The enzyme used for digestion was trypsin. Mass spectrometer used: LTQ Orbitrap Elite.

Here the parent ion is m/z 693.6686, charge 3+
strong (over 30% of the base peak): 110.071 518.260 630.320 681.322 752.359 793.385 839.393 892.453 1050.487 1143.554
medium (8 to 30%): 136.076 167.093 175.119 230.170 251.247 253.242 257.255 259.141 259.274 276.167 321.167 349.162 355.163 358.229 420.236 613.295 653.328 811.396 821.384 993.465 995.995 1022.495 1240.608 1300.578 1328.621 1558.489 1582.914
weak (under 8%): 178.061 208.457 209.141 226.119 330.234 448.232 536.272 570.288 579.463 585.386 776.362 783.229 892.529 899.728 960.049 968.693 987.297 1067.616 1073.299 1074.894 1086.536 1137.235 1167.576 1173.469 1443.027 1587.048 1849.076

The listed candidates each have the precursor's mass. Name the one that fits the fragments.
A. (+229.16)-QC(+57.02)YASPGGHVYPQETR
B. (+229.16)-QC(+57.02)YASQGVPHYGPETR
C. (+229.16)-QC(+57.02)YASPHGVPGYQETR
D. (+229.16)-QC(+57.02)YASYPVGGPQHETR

Chosen: A ((+229.16)-QC(+57.02)YASPGGHVYPQETR).

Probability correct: 0.99
Labelled peaks:
* 175.119 = y_1
* 276.167 = y_2
* 630.320 = y_5
* 793.385 = y_6
* 892.453 = y_7
* 1086.536 = y_9
* 1143.554 = y_10
* 1240.608 = y_11
* 358.229 = b_1
* 518.260 = b_2
* 681.322 = b_3
* 752.359 = b_4
* 839.393 = b_5
* 993.465 = b_7
* 1050.487 = b_8
* 259.141 = y_2-NH3
* 613.295 = y_5-NH3
* 776.362 = y_6-NH3
* 821.384 = b_5-H2O
* 330.234 = a_1
* 653.328 = a_3
* 811.396 = a_5
* 1022.495 = a_8
* 226.119 = int PQ
* 349.162 = int PGGH
* 355.163 = int PQE
* 448.232 = int PGGHV
* 110.071 = Imm-H
* 136.076 = Imm-Y
* 230.170 = tag ion